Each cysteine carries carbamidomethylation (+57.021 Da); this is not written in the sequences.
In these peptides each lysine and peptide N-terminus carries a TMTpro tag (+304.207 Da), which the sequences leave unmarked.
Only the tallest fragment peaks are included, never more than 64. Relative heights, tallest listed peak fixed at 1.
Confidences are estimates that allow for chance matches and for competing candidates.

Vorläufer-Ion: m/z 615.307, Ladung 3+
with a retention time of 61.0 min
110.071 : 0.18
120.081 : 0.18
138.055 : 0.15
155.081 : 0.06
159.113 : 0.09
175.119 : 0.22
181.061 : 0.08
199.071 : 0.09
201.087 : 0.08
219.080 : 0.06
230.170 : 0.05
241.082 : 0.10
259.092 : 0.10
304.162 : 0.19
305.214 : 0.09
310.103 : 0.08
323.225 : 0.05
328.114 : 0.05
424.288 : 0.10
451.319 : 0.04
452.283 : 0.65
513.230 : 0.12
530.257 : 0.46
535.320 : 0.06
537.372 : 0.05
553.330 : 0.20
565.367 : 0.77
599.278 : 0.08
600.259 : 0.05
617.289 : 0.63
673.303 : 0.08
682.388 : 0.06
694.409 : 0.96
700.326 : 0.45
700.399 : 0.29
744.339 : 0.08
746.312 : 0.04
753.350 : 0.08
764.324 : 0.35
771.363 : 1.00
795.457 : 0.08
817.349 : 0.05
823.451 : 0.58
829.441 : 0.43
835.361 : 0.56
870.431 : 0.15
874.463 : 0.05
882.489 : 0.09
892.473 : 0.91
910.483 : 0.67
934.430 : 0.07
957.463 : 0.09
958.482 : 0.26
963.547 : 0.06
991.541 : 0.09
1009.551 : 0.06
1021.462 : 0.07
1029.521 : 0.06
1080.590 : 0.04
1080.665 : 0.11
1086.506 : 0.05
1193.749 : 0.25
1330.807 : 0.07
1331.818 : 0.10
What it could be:
1. FLEESVAM[Oxidation]SPEER [99%]
Mods: oxidation on M8; Chemical formula: C73[13C]7H127N17[15N]2O28S; Bond coverage: 11 of 12; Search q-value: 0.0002; Organism: Rattus norvegicus
Peaks accounted for: 175.12 [y1 +R]; 304.16 [y2 +E]; 530.26 [y4 +PE]; 617.29 [y5 +S]; 764.32 [y6 +M[Oxidation]]; 835.36 [y7 +A]; 934.43 [y8 +V]; 1021.46 [y9 +S]; 452.28 [b1 +F]; 565.37 [b2 +L]; 694.41 [b3 +E]; 823.45 [b4 +E]; 910.48 [b5 +S]; 1009.55 [b6 +V]; 1080.59 [b7 +A]; 513.23 [y4-17]; 599.28 [y5-18]; 600.26 [y5-17]; 700.33 [y6-64]; 746.31 [y6-18]; 771.36 [y7-64]; 817.35 [y7-18]; 870.43 [y8-64]; 957.46 [y9-64]; 1086.51 [y10-64]; 892.47 [b5-18]; 991.54 [b6-18]; 424.29 [a1]; 537.37 [a2]; 795.46 [a4]; 882.49 [a5]; 219.08 [internal-AM[Oxidation]]; 241.08 [internal-EE-18]; 259.09 [internal-EE]; 120.08 [immonium F]; 305.21 [tag ion]

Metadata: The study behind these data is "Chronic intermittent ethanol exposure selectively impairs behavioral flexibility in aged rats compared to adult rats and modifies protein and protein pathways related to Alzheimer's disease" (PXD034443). The sample originates from Rattus norvegicus. Digestion was done with trypsin. Measurements were performed with Q Exactive HF as the instrument.